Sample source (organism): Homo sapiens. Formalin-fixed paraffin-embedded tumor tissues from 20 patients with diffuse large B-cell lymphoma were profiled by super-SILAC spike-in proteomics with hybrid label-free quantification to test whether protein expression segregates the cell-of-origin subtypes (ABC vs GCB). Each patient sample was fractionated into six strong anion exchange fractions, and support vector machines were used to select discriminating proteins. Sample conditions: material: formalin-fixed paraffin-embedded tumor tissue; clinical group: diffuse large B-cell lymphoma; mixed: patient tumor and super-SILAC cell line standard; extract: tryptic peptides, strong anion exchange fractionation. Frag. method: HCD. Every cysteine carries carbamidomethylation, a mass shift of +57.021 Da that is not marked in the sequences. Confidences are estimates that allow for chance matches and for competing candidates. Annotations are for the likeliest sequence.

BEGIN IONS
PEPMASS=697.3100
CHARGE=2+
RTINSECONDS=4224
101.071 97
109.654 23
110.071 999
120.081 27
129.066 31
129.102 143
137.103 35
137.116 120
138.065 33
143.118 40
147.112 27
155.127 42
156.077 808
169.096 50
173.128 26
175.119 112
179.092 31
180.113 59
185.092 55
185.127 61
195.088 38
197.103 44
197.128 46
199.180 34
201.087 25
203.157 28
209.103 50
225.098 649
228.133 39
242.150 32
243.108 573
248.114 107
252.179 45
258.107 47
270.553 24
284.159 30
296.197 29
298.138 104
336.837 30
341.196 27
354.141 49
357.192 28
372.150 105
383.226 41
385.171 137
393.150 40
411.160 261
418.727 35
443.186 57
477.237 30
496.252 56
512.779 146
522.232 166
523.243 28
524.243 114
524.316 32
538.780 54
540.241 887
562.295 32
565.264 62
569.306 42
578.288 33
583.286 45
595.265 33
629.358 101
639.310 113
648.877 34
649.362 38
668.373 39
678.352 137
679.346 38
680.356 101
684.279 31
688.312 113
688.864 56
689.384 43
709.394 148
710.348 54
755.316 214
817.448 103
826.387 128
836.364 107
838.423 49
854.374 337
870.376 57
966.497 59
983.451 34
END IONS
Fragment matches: [(110.071, "imm. H"), (138.065, "y1-H2O"), (156.077, "y1"), (169.096, "internal PA"), (197.103, "a2"), (197.128, "internal VP"), (201.087, "internal AE"), (225.098, "b2"), (243.108, "y2"), (298.138, "internal PAE"), (354.141, "y3-H2O"), (372.150, "y3"), (385.171, "internal PAES"), (393.150, "b4-H2O"), (411.160, "b4"), (443.186, "y4"), (496.252, "a5"), (522.232, "y5-H2O"), (524.243, "b5"), (540.241, "y5"), (639.310, "y6"), (684.279, "b6"), (688.312, "prec-H2O^2"), (710.348, "y7"), (755.316, "b7"), (826.387, "a8"), (836.364, "b8-H2O"), (854.374, "b8"), (870.376, "y8"), (983.451, "y9")]
Interpretation: HSADICAVPAESH (very high, 99%)
Mods: only the fixed ones
Theoretical neutral mass: 1392.6092 Da
Precursor mass error: -2.7 ppm
Matched intensity: 68%
Cleavages seen: 10 of 12
From protein: Leukocyte antigen CD37 (CD37, P11049)
Species: Homo sapiens
Neutral mass: 1392.605 Da
Order taken from the database: H1-S2, A3-D4